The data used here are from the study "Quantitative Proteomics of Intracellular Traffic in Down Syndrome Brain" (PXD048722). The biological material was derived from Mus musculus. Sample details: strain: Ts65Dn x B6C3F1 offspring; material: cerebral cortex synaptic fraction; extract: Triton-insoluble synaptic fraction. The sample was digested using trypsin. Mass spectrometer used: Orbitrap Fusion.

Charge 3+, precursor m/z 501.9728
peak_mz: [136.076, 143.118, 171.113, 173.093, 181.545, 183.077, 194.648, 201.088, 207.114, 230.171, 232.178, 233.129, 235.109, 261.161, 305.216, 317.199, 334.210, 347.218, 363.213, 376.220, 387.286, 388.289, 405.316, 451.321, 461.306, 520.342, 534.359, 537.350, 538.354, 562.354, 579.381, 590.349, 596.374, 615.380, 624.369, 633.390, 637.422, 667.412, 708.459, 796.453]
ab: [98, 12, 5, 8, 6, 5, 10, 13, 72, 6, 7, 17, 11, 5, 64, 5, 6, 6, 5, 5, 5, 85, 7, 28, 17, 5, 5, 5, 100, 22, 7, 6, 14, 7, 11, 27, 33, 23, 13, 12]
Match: AYK(tmtpro)EAVSK(tmtpro)
Certainty: 0.99
Calculated mass: 1502.8954 Da | Error: +0.8 ppm | Bond coverage: 6 of 7 | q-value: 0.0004 | From protein: Transcription factor A, mitochondrial (Tfam, P40630) | Protein positions: 108-115 | Species: Mus musculus | Stretches of unproven order: A1-Y2
Peak labels: {"136.076": "Imm-Y", "143.118": "internal AV-28", "171.113": "internal AV", "173.093": "internal EA-28", "183.077": "internal EA-18", "201.088": "internal EA", "207.114": "a2", "235.109": "b2", "305.216": "intact tag", "334.210": "b3^2", "451.321": "y1", "520.342": "y2-18", "534.359": "internal K(tmtpro)E-28", "538.354": "y2", "562.354": "internal K(tmtpro)E", "596.374": "internal YK(tmtpro)", "615.380": "internal K(tmtpro)EA-18", "633.390": "internal K(tmtpro)EA", "637.422": "y3", "667.412": "b3", "708.459": "y4", "796.453": "b4"}